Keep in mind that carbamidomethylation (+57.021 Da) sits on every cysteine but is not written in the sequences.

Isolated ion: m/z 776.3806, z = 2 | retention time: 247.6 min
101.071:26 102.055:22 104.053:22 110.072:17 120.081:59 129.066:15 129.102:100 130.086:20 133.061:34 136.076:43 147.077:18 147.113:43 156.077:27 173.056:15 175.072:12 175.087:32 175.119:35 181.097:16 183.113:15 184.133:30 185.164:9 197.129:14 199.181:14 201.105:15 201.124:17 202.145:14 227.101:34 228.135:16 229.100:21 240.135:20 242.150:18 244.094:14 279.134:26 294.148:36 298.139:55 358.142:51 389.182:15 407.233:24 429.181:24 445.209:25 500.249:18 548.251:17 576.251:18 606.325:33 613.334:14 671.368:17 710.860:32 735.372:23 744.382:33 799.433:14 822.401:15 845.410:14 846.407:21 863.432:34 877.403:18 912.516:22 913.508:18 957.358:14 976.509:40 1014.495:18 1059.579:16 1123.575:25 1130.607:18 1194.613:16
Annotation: 147.113 = y1; 294.148 = y2; 407.233 = y3; 606.325 = y5; 735.372 = y6; 863.432 = y7; 976.509 = y8; 1123.575 = y9; 1194.613 = y10; 710.860 = y12++; 229.100 = b2; 358.142 = b3; 429.181 = b4; 576.251 = b5; 129.102 = y1-H2O; 130.086 = y1-NH3; 671.368 = y6-CH4SO; 799.433 = y7-CH4SO; 845.410 = y7-H2O; 846.407 = y7-NH3; 912.516 = y8-CH4SO; 1059.579 = y9-CH4SO; 201.105 = a2; 548.251 = a5; 744.382 = prec-CH4SO++; 298.139 = int(PEA); 389.182 = int(QIM[+15.9949]); 445.209 = int(PEAF); 101.071 = imm. Q; 102.055 = imm. E; 104.053 = imm. M; 120.081 = imm. F
Rank 1: MPEAFLQEAQIM[+15.9949]K
Conf.: near certain, 99%
Modifications: oxidation on M12; Molecular formula: C68H110N16O21S2; Calculated monoisotopic mass: 1550.7473 Da; Precursor mass error: -0.4 ppm; Share of listed intensity explained: 59%; From protein: Tyrosine-protein kinase Yes (YES1, P07947); Precursor neutral mass: 1550.747 Da; Residues the ladder does not order: A9-Q10

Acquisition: Sample source (organism): Homo sapiens. Conditions of this sample: extract: multidrug inhibitor bead kinase enrichment; method: 2 m monolithic silica-C18 column, Q Exactive. Fragmentation mode: HCD.